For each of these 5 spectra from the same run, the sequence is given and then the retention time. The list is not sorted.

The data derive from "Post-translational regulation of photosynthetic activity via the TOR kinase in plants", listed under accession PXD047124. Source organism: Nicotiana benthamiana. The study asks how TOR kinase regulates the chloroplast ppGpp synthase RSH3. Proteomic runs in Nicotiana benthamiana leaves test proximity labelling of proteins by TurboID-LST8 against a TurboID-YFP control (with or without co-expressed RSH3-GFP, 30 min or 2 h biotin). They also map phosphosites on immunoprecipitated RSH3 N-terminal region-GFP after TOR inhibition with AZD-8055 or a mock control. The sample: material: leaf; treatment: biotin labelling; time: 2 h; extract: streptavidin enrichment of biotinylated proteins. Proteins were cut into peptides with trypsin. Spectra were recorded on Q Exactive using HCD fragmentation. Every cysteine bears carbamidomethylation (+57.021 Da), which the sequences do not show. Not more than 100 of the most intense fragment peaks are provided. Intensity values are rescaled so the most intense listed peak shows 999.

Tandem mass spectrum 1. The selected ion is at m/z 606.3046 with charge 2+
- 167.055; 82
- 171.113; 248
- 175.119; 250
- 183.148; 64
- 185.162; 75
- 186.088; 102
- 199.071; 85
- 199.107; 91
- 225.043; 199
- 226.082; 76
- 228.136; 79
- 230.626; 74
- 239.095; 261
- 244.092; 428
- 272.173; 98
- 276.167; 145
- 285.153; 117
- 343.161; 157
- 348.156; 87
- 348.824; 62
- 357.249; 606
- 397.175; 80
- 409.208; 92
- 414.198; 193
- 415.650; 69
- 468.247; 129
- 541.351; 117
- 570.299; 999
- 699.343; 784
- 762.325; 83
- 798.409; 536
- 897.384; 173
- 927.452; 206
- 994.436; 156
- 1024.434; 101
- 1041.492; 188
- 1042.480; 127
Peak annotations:
- y1+, 175.119
- y2+, 272.173
- y5+, 570.299
- y6+, 699.343
- y7+, 798.409
- y8+, 927.452
- y9+, 1041.492
- b2+, 171.113
- b3+, 285.153
- b4+, 414.198
- b4-NH3+, 397.175
- int AN, 186.088
- int NE-H2O, 226.082
- int NE, 244.092
- int NEV, 343.161
Plausible peptides:
1. VANEVEPSNPR	99%
Retention time: 13.5 min

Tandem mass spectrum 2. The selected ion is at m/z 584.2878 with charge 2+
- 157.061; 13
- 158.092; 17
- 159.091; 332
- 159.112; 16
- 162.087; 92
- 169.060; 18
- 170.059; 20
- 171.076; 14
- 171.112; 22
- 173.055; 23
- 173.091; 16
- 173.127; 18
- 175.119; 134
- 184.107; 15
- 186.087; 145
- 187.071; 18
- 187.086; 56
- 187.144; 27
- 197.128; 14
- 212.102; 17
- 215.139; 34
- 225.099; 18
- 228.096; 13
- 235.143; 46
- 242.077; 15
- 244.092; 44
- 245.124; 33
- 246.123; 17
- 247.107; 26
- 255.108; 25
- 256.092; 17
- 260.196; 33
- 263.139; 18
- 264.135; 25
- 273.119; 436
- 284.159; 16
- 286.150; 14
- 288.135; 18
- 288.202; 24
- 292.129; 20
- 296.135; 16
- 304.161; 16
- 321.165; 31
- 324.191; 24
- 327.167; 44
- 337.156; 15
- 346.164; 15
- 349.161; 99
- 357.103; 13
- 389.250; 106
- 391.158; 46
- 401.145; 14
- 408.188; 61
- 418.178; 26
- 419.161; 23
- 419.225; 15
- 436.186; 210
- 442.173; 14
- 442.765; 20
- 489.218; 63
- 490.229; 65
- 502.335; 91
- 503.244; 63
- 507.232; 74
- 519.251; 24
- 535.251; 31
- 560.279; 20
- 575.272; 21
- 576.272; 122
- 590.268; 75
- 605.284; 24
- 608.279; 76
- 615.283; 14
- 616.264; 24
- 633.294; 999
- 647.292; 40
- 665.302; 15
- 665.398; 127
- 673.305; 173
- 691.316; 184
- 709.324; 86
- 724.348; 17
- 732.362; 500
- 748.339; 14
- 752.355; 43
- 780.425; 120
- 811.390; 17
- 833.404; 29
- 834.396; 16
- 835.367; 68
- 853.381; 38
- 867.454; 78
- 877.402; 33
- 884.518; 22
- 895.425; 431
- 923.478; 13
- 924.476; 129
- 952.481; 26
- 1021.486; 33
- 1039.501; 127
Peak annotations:
- y1+, 175.119
- y2+, 288.202
- y3+, 389.250
- y4+, 502.335
- y5+, 665.398
- y6+, 780.425
- y7+, 867.454
- y8+, 924.476
- y9+, 1039.501
- b3+, 244.092
- y1-NH3+, 158.092
- y9-H2O+, 1021.486
Plausible peptides:
1. GADGSDYITLR	99%
Retention time: 25.8 min

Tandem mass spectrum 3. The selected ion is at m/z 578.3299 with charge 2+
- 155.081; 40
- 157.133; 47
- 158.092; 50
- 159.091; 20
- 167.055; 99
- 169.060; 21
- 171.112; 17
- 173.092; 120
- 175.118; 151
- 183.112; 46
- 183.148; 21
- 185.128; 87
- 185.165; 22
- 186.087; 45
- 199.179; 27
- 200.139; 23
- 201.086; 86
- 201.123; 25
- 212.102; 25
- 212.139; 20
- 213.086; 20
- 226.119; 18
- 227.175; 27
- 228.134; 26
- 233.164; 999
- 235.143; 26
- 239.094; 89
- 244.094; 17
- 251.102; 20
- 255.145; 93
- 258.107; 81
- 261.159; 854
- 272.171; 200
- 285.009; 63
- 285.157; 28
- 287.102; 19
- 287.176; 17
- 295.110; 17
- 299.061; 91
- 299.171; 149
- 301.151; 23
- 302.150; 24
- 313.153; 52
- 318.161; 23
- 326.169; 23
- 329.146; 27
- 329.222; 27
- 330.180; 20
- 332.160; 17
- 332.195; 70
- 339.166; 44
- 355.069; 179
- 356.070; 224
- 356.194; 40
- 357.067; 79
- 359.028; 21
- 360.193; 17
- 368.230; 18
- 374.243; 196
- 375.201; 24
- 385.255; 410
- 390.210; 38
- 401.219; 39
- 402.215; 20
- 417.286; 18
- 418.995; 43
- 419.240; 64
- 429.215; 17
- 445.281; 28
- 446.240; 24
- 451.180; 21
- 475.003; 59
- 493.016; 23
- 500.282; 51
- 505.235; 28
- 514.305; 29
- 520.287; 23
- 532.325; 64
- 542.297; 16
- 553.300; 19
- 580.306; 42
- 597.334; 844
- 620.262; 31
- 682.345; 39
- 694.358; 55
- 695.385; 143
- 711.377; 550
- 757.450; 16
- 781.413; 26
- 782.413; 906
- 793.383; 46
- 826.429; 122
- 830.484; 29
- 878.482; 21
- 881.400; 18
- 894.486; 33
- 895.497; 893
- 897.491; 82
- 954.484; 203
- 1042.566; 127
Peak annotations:
- y1+, 175.118
- y2+, 272.171
- y3+, 385.255
- y4+, 500.282
- y5+, 597.334
- y5++, 299.171
- y6+, 711.377
- y6++, 356.194
- y7+, 782.413
- y8+, 895.497
- y9+, 1042.566
- b2+, 261.159
- b3+, 374.243
- b4+, 445.281
- y1-NH3+, 158.092
- y2-NH3+, 255.145
- y3-NH3+, 368.230
- y5-NH3+, 580.306
- b5-NH3+, 542.297
- a2+, 233.164
- a4+, 417.286
- int LA-CO, 157.133
- int LA, 185.128
- int AN, 186.087
- int NP, 212.102
- int PD, 213.086
- int PDL, 326.169
- int FLA, 332.195
- int FLAN, 446.240
Plausible peptides:
1. LFLANPDLPR	99%
Retention time: 34.6 min

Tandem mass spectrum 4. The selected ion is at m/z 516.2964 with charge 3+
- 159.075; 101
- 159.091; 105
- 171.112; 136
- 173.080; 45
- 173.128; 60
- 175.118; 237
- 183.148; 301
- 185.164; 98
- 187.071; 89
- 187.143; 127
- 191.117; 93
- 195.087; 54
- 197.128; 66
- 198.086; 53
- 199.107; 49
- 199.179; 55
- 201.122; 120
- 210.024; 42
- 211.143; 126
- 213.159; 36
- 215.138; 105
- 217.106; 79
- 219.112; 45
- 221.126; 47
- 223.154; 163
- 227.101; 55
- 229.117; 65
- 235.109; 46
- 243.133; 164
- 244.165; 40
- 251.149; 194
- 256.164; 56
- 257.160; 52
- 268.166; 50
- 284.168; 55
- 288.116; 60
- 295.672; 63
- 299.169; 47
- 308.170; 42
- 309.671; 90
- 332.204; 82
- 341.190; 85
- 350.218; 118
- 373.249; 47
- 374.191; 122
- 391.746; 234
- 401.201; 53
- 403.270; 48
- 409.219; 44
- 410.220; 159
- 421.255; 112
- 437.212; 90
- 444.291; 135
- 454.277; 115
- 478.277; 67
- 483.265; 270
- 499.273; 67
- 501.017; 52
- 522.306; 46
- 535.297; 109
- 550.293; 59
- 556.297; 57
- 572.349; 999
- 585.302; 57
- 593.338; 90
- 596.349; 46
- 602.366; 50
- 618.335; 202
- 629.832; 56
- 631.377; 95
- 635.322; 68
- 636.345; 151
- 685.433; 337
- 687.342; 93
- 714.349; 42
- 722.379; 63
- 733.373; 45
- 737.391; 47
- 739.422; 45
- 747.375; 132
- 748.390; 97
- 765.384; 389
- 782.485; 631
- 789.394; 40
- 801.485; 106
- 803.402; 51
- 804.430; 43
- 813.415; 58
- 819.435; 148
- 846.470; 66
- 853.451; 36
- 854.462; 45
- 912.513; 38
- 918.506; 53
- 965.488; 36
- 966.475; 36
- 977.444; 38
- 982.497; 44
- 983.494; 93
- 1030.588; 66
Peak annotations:
- y1+, 175.118
- y4+, 444.291
- y6+, 572.349
- y7+, 685.433
- y8+, 782.485
- y8++, 391.746
- b2+, 251.149
- b3+, 350.218
- b4+, 421.255
- b5+, 478.277
- b6+, 535.297
- b7+, 636.345
- b8+, 765.384
- y2-NH3+, 257.160
- b3-H2O+, 332.204
- b7-H2O+, 618.335
- b7-H2O++, 309.671
- b8-H2O+, 747.375
- b8-H2O++, 374.191
- a2+, 223.154
- a8+, 737.391
- int GT, 159.075
- int VA, 171.112
- int PL-CO, 183.148
- int IV-CO, 185.164
- int EP-CO, 199.107
- int PL, 211.143
- int IV, 213.159
- int EP, 227.101
- int PLG, 268.166
- int GTE, 288.116
- int GAAV, 299.169
Plausible peptides:
1. HIVAGGTEPLGAAVVR	99%
Retention time: 28.7 min

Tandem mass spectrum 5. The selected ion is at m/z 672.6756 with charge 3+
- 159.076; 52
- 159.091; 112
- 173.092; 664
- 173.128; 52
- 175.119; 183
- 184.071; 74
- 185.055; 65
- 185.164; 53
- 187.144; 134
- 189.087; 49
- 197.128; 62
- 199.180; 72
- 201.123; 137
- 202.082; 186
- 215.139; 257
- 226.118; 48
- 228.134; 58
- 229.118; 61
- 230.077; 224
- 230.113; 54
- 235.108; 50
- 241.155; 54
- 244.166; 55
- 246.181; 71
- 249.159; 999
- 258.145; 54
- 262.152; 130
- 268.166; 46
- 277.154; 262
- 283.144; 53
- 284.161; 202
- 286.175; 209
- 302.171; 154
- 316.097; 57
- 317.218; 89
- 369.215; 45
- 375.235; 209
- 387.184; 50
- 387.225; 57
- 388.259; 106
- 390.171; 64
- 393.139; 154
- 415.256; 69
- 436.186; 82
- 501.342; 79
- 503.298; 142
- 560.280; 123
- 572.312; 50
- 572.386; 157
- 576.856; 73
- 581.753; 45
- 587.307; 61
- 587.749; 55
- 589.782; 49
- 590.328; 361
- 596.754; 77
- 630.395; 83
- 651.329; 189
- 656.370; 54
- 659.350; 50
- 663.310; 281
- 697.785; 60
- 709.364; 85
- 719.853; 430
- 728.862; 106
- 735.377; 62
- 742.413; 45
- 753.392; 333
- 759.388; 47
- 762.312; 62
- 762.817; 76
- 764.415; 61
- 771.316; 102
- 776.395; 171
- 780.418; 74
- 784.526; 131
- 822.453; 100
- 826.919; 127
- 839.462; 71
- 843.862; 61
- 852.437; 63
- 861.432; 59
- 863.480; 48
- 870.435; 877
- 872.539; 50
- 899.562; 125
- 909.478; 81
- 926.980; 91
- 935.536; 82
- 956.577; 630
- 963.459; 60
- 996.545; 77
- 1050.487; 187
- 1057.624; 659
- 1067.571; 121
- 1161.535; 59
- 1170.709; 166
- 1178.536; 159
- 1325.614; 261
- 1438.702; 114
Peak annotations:
- y3+, 436.186
- y7+, 963.459
- y8+, 1050.487
- y9+, 1178.536
- y9++, 589.782
- y10+, 1325.614
- y10++, 663.310
- y11+, 1438.702
- y11++, 719.853
- y12++, 776.395
- y13++, 826.919
- y14++, 870.435
- y15++, 926.980
- b2+, 277.154
- y2-H2O+, 258.145
- y14-H2O++, 861.432
- a2+, 249.159
- int LST-H2O, 284.161
- int LST, 302.171
- int LSTI, 415.256
Plausible peptides:
1. YLSTILFQSIREECEK	99%
Retention time: 44.7 min